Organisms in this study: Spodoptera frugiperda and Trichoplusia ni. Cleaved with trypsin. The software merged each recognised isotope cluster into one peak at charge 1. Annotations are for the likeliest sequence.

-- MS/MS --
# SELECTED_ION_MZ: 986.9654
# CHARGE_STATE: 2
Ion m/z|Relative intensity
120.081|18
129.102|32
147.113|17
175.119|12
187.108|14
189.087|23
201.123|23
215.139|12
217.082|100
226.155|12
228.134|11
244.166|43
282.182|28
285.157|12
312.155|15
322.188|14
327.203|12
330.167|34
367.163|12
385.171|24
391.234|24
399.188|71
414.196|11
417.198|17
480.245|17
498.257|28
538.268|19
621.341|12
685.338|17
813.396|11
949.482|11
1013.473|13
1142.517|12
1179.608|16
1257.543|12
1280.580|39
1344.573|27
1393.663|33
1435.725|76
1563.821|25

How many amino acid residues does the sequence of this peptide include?
Number of residues: 17.

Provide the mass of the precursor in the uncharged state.
Result 1971.916 Da; calc: (m/z − 1.00728) × 2.

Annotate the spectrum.
147.11 -> y1 +K | 244.17 -> y2 +P | 391.23 -> y3 +F | 538.27 -> y4 +M(+15.99) | 685.34 -> y5 +F | 813.40 -> y6 +Q | 1013.47 -> y8 +AE | 1142.52 -> y9 +E | 1257.54 -> y10 +D | 1344.57 -> y11 +S | 217.08 -> b2 +SE | 330.17 -> b3 +L | 417.20 -> b4 +S | 129.10 -> y1-H2O | 226.16 -> y2-H2O | 621.34 -> y5-CH4SO | 949.48 -> y8-CH4SO | 1280.58 -> y11-CH4SO | 1393.66 -> y12-CH4SO | 312.16 -> b3-H2O | 399.19 -> b4-H2O | 498.26 -> b5-H2O | 189.09 -> a2 | 187.11 -> int. SV | 201.12 -> int. LS | 120.08 -> Imm-F

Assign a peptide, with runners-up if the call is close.
SELSVLSDEAEQFM(+15.99)FPK
Match probability: 99%
Also possible: -

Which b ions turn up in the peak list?
b2, b3 and b4.

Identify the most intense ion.
That peak, m/z 217.082, is b2: the first 2 residues (SE), charge 1+.